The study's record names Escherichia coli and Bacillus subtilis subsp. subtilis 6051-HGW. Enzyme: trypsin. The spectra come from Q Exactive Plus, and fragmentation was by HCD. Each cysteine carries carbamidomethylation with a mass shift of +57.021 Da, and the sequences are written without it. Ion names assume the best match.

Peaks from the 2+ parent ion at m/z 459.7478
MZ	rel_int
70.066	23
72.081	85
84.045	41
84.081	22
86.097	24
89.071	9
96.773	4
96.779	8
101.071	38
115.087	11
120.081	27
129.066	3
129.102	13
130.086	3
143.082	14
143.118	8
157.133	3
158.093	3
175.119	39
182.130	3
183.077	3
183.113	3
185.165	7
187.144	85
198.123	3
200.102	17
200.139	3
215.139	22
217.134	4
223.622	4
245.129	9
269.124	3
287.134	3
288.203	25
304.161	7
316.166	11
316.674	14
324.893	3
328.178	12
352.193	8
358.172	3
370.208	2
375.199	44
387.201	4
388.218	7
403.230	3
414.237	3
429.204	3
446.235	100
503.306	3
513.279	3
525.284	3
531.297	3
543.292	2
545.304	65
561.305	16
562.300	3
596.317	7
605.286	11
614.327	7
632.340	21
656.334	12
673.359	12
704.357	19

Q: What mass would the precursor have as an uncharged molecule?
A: The value is 917.481 Da, the product of (m/z − 1.00728) and 2.

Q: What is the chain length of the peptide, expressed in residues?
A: It has 8 residues.

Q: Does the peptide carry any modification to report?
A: Negative.

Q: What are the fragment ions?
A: 175.119 [y1 +R], 288.203 [y2 +I], 403.230 [y3 +D], 605.286 [y5 +SD], 704.357 [y6 +V], 215.139 [b2 +TI], 158.093 [y1-NH3], 187.144 [a2], 72.081 [imm. V], 86.097 [imm. L/I]

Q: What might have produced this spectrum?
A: TIVSDDIR (confidence 0.99)
Looks chimeric with: KSTPFAAQVAAER [z=3] - 304.161 [y2], 375.199 [y3], 414.237 [b4], 446.235 [y4], 545.304 [y5], 561.305 [b5], 632.340 [b6], 673.359 [y6]